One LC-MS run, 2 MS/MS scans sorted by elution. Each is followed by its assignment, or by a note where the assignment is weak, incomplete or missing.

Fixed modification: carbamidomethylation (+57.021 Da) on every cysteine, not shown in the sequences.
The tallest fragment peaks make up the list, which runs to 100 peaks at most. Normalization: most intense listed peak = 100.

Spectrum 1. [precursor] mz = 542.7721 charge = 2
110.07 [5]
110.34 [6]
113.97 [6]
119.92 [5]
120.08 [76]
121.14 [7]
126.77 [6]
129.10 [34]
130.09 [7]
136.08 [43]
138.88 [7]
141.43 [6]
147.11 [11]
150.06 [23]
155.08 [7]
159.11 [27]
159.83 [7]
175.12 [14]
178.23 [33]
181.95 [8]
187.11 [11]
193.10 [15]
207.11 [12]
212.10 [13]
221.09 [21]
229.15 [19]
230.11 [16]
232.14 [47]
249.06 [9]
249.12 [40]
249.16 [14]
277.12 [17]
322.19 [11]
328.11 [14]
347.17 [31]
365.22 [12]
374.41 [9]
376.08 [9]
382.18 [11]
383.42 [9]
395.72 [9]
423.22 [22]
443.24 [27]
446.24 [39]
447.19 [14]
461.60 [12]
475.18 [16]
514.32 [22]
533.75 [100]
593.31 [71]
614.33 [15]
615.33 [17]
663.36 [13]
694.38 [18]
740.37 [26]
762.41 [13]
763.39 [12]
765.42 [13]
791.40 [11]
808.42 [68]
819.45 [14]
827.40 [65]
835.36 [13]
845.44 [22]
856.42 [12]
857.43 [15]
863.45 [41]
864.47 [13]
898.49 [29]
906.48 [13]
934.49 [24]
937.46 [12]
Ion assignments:
- y1 +K, 147.11
- y3 +FA, 365.22
- y6 +SEL, 694.38
- y7 +N, 808.42
- y8 +E, 937.46
- b2 +FE, 277.12
- y1-H2O, 129.10
- y1-NH3, 130.09
- y7-NH3, 791.40
- a2, 249.12
- immonium F, 120.08
Putative peptide: FENSELFAK (prob. 0.80)

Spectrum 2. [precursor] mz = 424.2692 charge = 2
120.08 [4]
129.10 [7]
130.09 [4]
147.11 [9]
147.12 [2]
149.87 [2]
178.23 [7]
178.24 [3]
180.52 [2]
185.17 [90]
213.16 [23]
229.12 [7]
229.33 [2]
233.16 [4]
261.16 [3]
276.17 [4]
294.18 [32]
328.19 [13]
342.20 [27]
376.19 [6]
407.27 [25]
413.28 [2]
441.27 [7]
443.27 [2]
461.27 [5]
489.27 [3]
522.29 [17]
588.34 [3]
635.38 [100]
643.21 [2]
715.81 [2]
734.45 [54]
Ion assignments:
- y1 +K, 147.11
- y2 +F, 294.18
- y3 +L, 407.27
- y4 +D, 522.29
- y5 +I, 635.38
- y6 +V, 734.45
- b2 +IV, 213.16
- b4 +ID, 441.27
- y1-H2O, 129.10
- y1-NH3, 130.09
- y2-H2O, 276.17
- a2, 185.17
- a4, 413.28
- ID internal, 229.12
- LF-CO internal, 233.16
- LF internal, 261.16
- VID internal, 328.19
- IDL internal, 342.20
- DLF internal, 376.19
- IDLF internal, 489.27
- immonium F, 120.08
Putative peptide: IVIDLFK (prob. 0.95)

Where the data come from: Enzyme: trypsin. Precursors were fragmented using HCD; instrument: Orbitrap Fusion Lumos.